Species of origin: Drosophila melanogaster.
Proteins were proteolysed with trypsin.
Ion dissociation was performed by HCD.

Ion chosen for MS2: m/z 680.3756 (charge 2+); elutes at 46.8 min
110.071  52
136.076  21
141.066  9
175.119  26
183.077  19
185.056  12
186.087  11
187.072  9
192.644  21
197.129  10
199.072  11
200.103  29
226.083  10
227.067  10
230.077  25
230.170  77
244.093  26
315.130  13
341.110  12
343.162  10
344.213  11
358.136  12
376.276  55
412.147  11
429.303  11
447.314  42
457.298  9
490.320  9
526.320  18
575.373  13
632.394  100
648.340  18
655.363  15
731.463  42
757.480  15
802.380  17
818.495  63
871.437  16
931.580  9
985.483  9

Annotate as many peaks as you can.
[(183.077, "b2-NH3"), (186.087, "internal GQ"), (200.103, "b2"), (230.077, "internal DN"), (230.170, "tag ion"), (244.093, "internal QD"), (315.130, "b3"), (343.162, "internal DNL"), (358.136, "internal QDN"), (376.276, "y1"), (412.147, "b4-NH3"), (429.303, "y2-H2O"), (447.314, "y2"), (575.373, "y3"), (632.394, "y4"), (731.463, "y5"), (818.495, "y6"), (931.580, "y7")]

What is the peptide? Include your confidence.
AQDNLSVGQAK[TMT6plex] 0.99

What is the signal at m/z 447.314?
The signal at m/z 447.314 is annotated y2: the last 2 residues (AK), charge 1+.